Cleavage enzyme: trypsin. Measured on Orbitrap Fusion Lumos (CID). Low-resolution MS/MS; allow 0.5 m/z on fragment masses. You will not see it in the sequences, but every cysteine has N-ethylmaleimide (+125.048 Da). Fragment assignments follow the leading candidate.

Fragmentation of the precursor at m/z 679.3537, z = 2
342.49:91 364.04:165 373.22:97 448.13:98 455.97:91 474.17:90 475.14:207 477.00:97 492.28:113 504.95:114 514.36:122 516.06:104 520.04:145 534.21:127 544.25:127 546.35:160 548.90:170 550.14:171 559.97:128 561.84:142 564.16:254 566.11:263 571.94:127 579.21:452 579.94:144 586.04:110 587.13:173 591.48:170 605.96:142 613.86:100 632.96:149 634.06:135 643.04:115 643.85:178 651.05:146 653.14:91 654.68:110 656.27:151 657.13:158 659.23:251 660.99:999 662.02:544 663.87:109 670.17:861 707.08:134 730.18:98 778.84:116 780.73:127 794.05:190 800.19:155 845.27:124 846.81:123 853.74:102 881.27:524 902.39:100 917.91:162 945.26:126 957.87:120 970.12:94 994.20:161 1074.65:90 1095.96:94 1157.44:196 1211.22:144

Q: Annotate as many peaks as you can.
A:
mz,ion
475.14,y5
881.27,y9
1157.44,y11 +YL
579.21,y11^2+
364.04,b3 +SIY
477.00,b4 +L
564.16,b5 +S
670.17,prec-H2O^2+

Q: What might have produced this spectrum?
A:
1. SIYLSSTMSAGIK, probability 0.99

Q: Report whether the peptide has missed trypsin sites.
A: Zero.

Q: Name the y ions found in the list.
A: y5, y9 and y11.

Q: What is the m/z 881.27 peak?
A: That's y9 at m/z 881.27, in other words the last 9 residues (SSTMSAGIK), charge 1+.